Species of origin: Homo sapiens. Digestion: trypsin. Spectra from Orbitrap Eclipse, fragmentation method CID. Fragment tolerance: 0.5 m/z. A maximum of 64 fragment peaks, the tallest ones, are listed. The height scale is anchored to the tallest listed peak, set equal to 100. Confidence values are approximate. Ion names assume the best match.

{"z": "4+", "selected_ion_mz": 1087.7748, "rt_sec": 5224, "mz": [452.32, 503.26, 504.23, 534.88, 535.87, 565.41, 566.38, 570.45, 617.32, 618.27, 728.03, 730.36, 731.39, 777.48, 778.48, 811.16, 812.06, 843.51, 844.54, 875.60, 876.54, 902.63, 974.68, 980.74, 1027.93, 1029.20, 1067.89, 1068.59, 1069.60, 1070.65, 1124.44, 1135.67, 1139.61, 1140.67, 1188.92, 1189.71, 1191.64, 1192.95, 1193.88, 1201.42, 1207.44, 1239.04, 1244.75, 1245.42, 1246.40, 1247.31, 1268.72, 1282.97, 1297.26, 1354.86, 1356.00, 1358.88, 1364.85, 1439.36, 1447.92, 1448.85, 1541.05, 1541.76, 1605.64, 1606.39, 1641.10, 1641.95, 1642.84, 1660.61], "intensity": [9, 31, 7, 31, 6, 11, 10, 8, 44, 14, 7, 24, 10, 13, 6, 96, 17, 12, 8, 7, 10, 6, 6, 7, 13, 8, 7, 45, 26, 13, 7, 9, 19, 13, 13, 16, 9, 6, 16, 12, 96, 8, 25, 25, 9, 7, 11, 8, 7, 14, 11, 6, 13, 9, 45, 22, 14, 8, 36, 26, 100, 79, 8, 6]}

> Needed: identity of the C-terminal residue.
Arginine [R].

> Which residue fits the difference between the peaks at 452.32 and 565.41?
A residue mass of 113.08, that of leucine or isoleucine (L/I), matches the observed gap of 113.09.

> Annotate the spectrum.
- 503.26: y4
- 617.32: y5 +N
- 730.36: y6 +L
- 843.51: y7 +I
- 1068.59: y9 +PQ
- 534.88: y9 2+
- 1139.61: y10 +A
- 570.45: y10 2+
- 1268.72: y11 +E
- 728.03: y12 2+ +W
- 1201.42: y20 2+
- 1364.85: y23 2+ +PDD
- 452.32: b1 +[TMTpro]-F
- 565.41: b2 +I
- 777.48: b4 +PD
- 811.16: b9 2+
- 974.68: b12 2+ +PDD
- 1297.26: b17 2+
- 1354.86: b18 2+ +D
- 1447.92: b20 2+ +GE
- 1541.05: b21 2+ +W
- 1605.64: b22 2+ +E
- 1641.10: b23 2+ +A
- 504.23: y4 iso1
- 618.27: y5 iso1
- 731.39: y6 iso1
- 778.48: b4 iso1
- 1069.60: y9 iso1
- 1140.67: y10 iso1

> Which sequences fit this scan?
[TMTpro]-FIPDPNAEK[TMTpro]PDDWNEDTDGEWEAPQILNPAC[Carbamidomethyl]R 99%